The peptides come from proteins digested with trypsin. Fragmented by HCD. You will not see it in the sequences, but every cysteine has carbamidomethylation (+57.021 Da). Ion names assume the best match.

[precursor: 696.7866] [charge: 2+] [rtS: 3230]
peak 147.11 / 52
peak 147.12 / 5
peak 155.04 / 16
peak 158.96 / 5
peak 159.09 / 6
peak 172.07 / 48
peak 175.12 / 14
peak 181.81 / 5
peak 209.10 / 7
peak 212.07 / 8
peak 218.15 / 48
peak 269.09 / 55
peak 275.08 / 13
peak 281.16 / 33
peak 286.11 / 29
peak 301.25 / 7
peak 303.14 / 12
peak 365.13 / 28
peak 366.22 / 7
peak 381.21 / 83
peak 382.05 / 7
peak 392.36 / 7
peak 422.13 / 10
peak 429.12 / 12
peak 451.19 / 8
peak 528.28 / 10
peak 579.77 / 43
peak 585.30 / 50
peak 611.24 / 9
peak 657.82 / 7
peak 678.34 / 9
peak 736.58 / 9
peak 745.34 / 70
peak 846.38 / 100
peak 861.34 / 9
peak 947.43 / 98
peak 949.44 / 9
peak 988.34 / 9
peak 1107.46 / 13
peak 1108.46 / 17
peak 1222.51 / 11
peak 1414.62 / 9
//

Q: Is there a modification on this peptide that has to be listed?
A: No, nothing to report.

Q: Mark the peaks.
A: 147.11 -> y1; 218.15 -> y2; 381.21 -> y3; 528.28 -> y4; 585.30 -> y5; 745.34 -> y6; 846.38 -> y7; 947.43 -> y8; 1107.46 -> y9; 172.07 -> b2; 286.11 -> b3; 155.04 -> b2-NH3; 269.09 -> b3-NH3; 429.12 -> b4-NH3; 275.08 -> int(NC); 365.13 -> int(CGF); 1108.46 -> y9 iso1

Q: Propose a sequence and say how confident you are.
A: GNNCTTCGFYAK
How sure: 0.99

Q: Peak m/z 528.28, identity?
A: The peak at m/z 528.28 is y4: the last 4 residues (FYAK), charge 1+.

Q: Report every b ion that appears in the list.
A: b2 and b3.